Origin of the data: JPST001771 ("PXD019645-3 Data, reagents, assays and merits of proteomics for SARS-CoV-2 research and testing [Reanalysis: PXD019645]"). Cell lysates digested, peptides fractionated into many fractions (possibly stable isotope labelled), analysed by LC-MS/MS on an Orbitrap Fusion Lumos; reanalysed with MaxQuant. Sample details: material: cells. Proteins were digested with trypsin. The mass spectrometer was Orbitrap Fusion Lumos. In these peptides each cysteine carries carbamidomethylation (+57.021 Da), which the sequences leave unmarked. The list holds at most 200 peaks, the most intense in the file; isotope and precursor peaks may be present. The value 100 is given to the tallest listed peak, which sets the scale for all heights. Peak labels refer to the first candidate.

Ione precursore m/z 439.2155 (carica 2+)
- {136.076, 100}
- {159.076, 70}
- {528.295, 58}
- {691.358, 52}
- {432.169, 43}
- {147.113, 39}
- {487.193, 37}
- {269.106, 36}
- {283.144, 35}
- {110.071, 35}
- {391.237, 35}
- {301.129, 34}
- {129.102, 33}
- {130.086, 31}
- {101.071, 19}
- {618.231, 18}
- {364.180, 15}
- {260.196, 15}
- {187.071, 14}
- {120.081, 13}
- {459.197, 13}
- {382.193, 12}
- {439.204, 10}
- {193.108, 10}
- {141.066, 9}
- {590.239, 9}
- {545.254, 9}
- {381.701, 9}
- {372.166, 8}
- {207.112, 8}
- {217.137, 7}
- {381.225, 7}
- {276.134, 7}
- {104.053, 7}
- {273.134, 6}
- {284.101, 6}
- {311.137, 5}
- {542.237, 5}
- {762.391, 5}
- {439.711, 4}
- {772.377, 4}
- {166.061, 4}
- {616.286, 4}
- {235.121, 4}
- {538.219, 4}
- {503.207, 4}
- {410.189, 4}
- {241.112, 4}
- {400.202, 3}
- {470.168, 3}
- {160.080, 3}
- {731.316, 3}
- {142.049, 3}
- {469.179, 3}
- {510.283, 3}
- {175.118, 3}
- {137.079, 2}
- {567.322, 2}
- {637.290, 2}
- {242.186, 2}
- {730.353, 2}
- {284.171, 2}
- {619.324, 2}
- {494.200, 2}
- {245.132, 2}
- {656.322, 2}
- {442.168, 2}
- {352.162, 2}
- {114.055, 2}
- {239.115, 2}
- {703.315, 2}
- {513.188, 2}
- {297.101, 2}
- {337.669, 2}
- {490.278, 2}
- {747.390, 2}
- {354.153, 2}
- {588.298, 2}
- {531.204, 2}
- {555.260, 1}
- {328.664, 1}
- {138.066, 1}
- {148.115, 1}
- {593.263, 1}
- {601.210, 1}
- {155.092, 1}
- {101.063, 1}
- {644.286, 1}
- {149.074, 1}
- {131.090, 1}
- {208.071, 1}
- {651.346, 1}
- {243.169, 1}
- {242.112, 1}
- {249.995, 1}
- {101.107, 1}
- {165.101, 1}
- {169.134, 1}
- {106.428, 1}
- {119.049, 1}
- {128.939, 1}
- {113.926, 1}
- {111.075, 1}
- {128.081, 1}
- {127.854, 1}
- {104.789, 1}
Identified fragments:
147.113 y1
260.196 y2
391.237 y3
528.295 y4
691.358 y5
762.391 y6
381.701 y6++
187.071 b2
487.193 b4
618.231 b5
731.316 b6
129.102 y1-H2O
130.086 y1-NH3
242.186 y2-H2O
243.169 y2-NH3
510.283 y4-H2O
337.669 y5-NH3++
469.179 b4-H2O
159.076 a2
459.197 a4
590.239 a5
217.137 ML-CO internal
241.112 HM-CO internal
245.132 ML internal
269.106 HM internal
273.134 YH-CO internal
301.129 YH internal
372.166 AYH internal
382.193 HML internal
432.169 YHM internal
503.207 AYHM internal
545.254 YHML internal
101.107 imm. K
104.053 imm. M
110.071 imm. H
136.076 imm. Y
111.075 imm. H iso1
131.090 y1-NH3 iso1
137.079 imm. Y iso1
148.115 y1 iso1
160.080 a2 iso1
Plausible peptides:
1. DAYHMLK | 0.99
Calculated monoisotopic mass: 876.4164 Da; Precursor mass error: +0.1 ppm; Explained intensity: 76%; Backbone bonds with an ion: 6 of 6